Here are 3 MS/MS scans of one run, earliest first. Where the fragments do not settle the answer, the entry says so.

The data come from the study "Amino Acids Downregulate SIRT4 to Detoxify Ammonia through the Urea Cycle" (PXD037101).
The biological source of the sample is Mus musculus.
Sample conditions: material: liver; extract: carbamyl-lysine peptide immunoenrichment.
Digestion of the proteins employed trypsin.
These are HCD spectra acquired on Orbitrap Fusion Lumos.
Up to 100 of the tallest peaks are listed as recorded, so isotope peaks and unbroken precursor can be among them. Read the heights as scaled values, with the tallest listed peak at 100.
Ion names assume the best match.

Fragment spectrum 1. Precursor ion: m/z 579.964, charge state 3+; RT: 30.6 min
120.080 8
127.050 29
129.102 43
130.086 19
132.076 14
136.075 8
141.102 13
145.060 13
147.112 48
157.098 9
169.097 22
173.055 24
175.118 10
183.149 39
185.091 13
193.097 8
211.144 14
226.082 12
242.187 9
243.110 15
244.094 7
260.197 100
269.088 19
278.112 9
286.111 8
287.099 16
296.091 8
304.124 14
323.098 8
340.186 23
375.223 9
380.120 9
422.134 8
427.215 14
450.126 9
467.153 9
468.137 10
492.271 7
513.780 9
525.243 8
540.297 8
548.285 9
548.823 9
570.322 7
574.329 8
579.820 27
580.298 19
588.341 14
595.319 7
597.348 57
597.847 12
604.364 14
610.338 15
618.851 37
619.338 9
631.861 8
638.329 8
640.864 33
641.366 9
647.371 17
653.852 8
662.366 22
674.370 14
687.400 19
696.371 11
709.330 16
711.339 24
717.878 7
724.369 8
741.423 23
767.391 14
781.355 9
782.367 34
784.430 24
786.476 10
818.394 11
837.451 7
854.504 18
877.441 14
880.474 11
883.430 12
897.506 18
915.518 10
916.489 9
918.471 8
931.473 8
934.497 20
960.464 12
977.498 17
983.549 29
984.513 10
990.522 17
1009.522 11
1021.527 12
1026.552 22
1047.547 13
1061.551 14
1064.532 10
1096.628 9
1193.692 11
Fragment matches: nothing assigned
Leading candidate: not identified
Neutral mass: 1736.870 Da

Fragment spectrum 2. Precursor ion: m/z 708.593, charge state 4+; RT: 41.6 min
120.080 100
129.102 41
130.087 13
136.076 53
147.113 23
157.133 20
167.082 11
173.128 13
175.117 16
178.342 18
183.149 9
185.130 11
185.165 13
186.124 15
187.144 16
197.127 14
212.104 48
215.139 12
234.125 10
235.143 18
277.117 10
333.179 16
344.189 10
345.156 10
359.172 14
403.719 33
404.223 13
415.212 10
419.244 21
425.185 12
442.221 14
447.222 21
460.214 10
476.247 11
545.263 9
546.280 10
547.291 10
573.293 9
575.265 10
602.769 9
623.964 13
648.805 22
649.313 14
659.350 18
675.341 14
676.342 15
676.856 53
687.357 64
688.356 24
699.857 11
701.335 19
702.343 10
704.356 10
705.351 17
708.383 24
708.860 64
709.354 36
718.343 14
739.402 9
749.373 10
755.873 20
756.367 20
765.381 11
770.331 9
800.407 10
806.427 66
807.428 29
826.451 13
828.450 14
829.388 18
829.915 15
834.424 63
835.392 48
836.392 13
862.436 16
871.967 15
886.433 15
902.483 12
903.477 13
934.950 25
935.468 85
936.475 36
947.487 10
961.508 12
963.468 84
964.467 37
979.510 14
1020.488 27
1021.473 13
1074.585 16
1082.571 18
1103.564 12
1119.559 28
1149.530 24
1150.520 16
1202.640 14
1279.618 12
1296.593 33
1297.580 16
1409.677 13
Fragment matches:
y1	147.11
y3	333.18
y4	447.22
y5	546.28
y6	675.34
y8	1020.49
y9	1149.53
y9^2+	575.27
y10	1296.59
y10^2+	648.81
y11	1409.68
y11^2+	705.35
y12^2+	755.87
y13^2+	829.39
y14^2+	886.43
y15^2+	934.95
b3	419.24
b7	687.36
b7^2+	344.19
b8	834.42
b9	963.47
y1-18	129.10
y1-17	130.09
a2	235.14
int PGG	212.10
int PNF	359.17
F immonium	120.08
Y immonium	136.08
b7 iso1	688.36
b9 iso1	964.47
Leading candidate: YVRPGGGFEPNFTLFEK[+57.0215]C[+57.0215]EVNGEK
Confidence in the match: favoured
Could also be: none close
Neutral mass: 2830.343 Da

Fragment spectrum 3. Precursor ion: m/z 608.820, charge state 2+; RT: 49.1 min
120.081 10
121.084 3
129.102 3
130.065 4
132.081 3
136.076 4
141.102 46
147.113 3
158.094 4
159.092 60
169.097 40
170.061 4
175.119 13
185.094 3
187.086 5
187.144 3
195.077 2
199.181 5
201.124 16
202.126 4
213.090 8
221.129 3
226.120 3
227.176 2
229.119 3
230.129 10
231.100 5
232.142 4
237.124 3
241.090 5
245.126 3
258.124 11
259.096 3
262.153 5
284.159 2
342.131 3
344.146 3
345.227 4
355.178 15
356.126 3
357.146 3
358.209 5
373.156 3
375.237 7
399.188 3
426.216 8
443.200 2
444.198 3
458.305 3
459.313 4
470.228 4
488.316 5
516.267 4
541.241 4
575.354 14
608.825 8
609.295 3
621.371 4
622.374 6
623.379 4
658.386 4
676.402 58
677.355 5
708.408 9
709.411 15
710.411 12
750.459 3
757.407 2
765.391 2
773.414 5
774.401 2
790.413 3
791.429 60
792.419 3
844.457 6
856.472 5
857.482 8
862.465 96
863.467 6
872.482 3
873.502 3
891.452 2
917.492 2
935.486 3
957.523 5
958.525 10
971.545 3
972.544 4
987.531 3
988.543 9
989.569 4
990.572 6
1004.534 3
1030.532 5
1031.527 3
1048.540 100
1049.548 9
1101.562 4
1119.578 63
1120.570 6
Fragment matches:
y1	175.12
y2	262.15
y3	375.24
y4	488.32
y5	575.35
y6	676.40
y7	791.43
y8	862.47
y9	1048.54
y10	1119.58
b2	169.10
b3	355.18
b4	426.22
b5	541.24
y1-17	158.09
y2-17	245.13
y3-17	358.21
y6-18	658.39
y7-18	773.41
y7-17	774.40
y8-18	844.46
y9-18	1030.53
y9-17^2+	516.27
y10-18	1101.56
a2	141.10
parent^2+	608.83
int IL-28	199.18
int SI	201.12
int IL	227.18
int AW-28	230.13
int AW	258.12
W immonium	159.09
int SI iso1	202.13
y8 iso1	863.47
y9-18 iso1	1031.53
y9 iso1	1049.55
Leading candidate: PAWADTSILSR
Confidence in the match: secure
Could also be: none close
Calculated mass: 1215.6248 Da
From protein: Methylmalonate-semialdehyde/malonate-semialdehyde dehydrogenase [acylating], mitochondrial (Aldh6a1, Q9EQ20)
Species: Mus musculus
Neutral mass: 1215.625 Da
Order not shown by the fragments: none